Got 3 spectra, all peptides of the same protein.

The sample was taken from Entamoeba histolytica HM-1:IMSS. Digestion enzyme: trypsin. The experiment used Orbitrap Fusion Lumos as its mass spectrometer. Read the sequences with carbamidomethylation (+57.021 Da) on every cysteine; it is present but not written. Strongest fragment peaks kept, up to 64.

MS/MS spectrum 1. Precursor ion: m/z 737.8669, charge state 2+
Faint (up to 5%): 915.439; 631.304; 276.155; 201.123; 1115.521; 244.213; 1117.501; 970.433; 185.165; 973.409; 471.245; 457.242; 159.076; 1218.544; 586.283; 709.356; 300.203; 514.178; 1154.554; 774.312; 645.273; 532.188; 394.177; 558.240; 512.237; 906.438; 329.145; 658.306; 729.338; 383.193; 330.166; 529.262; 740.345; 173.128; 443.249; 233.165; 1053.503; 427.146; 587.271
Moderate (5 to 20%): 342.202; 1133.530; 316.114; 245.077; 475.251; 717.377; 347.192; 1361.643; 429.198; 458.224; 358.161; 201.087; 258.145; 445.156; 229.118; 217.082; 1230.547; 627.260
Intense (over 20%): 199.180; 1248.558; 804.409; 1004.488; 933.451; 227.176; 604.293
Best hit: IIDEAESIEQAEK, almost certain, 99%
Annotation:
y2 +EK 276.16
y3 +A 347.19
y4 +Q 475.25
y5 +E 604.29
y6 +I 717.38
y7 +S 804.41
y8 +E 933.45
y9 +A 1004.49
y10 +E 1133.53
y11 +D 1248.56
y12 +I 1361.64
b2 +II 227.18
b3 +D 342.20
b4 +E 471.25
y2-H2O 258.15
y3-NH3 330.17
y4-H2O 457.24
y4-NH3 458.22
y5-H2O 586.28
y5-NH3 587.27
y8-H2O 915.44
y10-H2O 1115.52
y11-H2O 1230.55
b7-H2O 740.35
a2 199.18
a4 443.25
internal SI-CO 173.13
internal EA 201.09
internal SI 201.12
internal ES 217.08
internal ID 229.12
internal DE 245.08
internal DEA 316.11
internal EQA 329.15
internal IDE 358.16
internal IDEA 429.20
internal DEAE 445.16

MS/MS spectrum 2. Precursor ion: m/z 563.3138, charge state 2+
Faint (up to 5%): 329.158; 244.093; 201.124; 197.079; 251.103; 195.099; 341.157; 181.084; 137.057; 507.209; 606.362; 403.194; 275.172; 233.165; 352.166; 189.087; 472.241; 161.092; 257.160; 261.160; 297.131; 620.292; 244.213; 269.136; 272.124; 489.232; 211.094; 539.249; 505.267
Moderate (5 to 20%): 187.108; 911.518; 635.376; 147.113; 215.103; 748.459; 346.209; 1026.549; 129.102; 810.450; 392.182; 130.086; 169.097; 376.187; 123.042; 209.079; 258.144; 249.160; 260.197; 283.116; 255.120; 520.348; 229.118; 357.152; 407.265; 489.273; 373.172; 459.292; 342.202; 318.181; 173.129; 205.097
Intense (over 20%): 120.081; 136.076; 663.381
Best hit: VDYIDLFIK, almost certain, 99%
Annotation:
y1 +K 147.11
y2 +I 260.20
y3 +F 407.27
y4 +L 520.35
y5 +D 635.38
y6 +I 748.46
y7 +Y 911.52
y8 +D 1026.55
b2 +VD 215.10
y1-H2O 129.10
y1-NH3 130.09
y8-NH3^2 505.27
a2 187.11
internal ID-CO 201.12
internal ID 229.12
internal LF-CO 233.17
internal LF 261.16
internal IDL 342.20
internal DLF 376.19
internal DYI 392.18
internal IDLF 489.27
internal DYID 507.21
imm(F) 120.08
imm(Y) 136.08
Probable second peptide in the scan: TSTTVDQFFGFIAQK, charge 3, m/z 563.96; its peaks: b2 189.09, y2 275.17, y3 346.21, y4 459.29, y5 606.36, y6 663.38, y7 810.45

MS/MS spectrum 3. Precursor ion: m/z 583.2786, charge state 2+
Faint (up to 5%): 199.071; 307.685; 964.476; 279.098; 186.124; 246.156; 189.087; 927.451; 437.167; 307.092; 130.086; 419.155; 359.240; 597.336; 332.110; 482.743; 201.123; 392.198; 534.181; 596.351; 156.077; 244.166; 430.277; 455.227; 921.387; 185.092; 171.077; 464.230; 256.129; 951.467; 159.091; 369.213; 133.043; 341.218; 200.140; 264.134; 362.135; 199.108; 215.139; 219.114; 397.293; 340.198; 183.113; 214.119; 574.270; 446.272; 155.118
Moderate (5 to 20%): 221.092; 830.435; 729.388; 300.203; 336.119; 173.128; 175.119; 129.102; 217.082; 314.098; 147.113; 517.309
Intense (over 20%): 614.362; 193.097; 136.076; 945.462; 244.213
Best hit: GYDTDPSAIAR, almost certain, 99%
Annotation:
y1 +R 175.12
y2 +A 246.16
y3 +I 359.24
y4 +A 430.28
y5 +S 517.31
y6 +P 614.36
y6^2 307.69
y7 +D 729.39
y8 +T 830.44
y9 +D 945.46
b2 +GY 221.09
b3 +D 336.12
b4 +T 437.17
y6-H2O 596.35
y6-NH3 597.34
y9-H2O 927.45
y9-H2O^2 464.23
b4-H2O 419.16
b5-H2O 534.18
a2 193.10
parent-H2O^2 574.27
internal PS 185.09
internal DT-CO 189.09
internal DT-H2O 199.07
internal DT 217.08
internal PSA 256.13
internal YD 279.10
internal DTD-H2O 314.10
internal DTD 332.11
internal PSAI 369.21
imm(Y) 136.08

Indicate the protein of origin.
Signal recognition particle receptor alpha subunit, putative (EHI_200840, C4M3Y9).

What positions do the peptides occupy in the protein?
VDYIDLFIK (74-82), IIDEAESIEQAEK (197-209), GYDTDPSAIAR (344-354).

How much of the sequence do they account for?
Covered residues: 33/488 (7%).